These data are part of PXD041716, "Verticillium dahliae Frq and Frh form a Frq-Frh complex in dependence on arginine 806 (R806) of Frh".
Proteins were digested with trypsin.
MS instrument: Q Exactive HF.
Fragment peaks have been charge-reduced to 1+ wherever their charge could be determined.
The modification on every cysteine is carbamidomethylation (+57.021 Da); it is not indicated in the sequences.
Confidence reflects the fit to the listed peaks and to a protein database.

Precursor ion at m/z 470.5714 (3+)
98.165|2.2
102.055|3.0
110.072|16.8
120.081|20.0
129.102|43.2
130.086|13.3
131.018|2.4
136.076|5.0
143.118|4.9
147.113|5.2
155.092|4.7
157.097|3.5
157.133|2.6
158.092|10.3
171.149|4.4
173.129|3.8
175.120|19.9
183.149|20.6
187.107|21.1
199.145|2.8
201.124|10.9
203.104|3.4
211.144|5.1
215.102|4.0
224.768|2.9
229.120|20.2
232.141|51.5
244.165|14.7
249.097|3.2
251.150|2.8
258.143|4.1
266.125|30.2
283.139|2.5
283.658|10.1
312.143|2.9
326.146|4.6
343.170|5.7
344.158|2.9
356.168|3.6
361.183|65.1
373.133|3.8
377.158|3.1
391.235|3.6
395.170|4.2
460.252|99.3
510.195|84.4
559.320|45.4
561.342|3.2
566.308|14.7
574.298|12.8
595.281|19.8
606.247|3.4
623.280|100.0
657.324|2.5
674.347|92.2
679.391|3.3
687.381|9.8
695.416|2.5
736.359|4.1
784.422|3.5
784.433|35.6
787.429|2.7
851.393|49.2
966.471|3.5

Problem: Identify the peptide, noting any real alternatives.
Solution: HQEDILDVVEGR
Assignment confidence: 99%

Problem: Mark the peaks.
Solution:
mz,ion
102.055,E immonium
110.072,H immonium
158.092,y1-NH3
171.149,int. VV-CO
175.120,y1
187.107,int. DV-CO
199.145,int. VV
201.124,int. DI-CO
215.102,int. DV
229.120,int. DI
232.141,y2
249.097,b2-NH3
266.125,b2
312.143,b5 2+
343.170,y3-H2O
344.158,y3-NH3
361.183,y3
373.133,int. QED
377.158,b3-H2O
395.170,b3
460.252,y4
510.195,b4
559.320,y5
595.281,a5
606.247,b5-NH3
623.280,b5
657.324,y6-NH3
674.347,y6
736.359,b6
787.429,y7
851.393,b7

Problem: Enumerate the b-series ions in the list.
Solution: b2, b3, b4, b5, b6 and b7.

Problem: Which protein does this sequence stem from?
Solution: NTF2-like protein (BJF96_g8486, A0AA45AIR0), residues 54 to 65; it is shared, with other genes numbering 1.

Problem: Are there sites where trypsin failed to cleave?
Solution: No, none.

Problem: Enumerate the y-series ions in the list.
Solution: y1, y2, y3, y4, y5, y6 and y7.